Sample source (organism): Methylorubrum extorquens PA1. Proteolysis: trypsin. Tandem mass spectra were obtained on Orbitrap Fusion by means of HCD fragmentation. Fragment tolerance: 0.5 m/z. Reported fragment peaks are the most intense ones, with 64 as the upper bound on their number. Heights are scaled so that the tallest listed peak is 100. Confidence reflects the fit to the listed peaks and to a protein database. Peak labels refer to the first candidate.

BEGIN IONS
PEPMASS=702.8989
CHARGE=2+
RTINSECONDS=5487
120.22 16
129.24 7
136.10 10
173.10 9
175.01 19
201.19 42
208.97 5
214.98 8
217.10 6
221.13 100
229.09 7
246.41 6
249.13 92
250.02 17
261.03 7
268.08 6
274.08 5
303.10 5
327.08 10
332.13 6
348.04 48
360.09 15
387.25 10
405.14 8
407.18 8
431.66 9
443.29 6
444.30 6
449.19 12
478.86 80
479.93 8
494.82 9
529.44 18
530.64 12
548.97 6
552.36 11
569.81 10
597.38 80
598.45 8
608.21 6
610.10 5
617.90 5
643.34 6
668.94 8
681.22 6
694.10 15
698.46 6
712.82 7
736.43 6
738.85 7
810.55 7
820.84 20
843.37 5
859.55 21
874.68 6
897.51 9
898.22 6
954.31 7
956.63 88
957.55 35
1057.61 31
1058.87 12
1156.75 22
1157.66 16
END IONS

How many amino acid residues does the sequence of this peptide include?
12 residues in total.

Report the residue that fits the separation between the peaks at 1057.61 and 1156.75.
Observed 99.14, residue mass 99.07, matched to valine (V).

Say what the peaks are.
m/z 175.01: y1 +R
m/z 274.08: y2 +V
m/z 387.25: y3 +L
m/z 597.38: y5 +PL
m/z 859.55: y7 +FD
m/z 956.63: y8 +P
m/z 478.86: y8²⁺
m/z 1057.61: y9 +T
m/z 529.44: y9²⁺
m/z 1156.75: y10 +V
m/z 249.13: b2 +TF
m/z 348.04: b3 +V
m/z 449.19: b4 +T
m/z 569.81: y10-H2O²⁺
m/z 643.34: y11-H2O²⁺
m/z 221.13: a2
m/z 694.10: prec-H2O²⁺
m/z 120.22: imm F
m/z 598.45: y5 M+1
m/z 957.55: y8 M+1
m/z 1157.66: y10 M+1

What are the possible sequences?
{"TFVTPFDPLLVR": "99%"}